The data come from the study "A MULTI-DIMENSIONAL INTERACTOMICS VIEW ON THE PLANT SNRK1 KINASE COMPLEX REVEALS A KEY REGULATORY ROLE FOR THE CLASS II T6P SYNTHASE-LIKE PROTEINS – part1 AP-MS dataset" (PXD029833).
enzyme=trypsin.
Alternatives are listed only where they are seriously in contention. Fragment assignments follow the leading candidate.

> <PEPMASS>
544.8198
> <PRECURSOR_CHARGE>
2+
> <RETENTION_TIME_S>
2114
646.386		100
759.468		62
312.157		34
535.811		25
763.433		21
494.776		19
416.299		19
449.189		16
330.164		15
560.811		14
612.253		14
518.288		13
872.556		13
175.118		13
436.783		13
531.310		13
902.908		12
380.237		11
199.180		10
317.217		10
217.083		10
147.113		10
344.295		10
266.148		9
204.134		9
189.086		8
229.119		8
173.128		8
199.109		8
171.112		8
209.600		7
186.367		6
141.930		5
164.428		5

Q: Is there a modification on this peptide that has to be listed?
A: Modifications to report: none.

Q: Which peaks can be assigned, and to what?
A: y1 147.113; a2 189.086; b2 217.083; b3-H2O 312.157; b3 330.164; y6(2+) 380.237; y3 416.299; y7(2+) 436.783; precursor-H2O(2+) 535.811; y5 646.386; y6 759.468; y7 872.556

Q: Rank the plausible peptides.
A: ESLITELRK (98%)

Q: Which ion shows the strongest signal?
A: m/z 646.386 is y5: the last 5 residues (TELRK), charge 1+.

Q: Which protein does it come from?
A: Protein EMSY-LIKE 1 (EML1, Q9C7C4), residues 32 to 40 (not unique: other genes encoding it, 2).

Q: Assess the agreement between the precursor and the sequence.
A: The mass error is +1.2 ppm, as the calculated m/z is 544.8191.

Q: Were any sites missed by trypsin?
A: Yes, 1: after R8.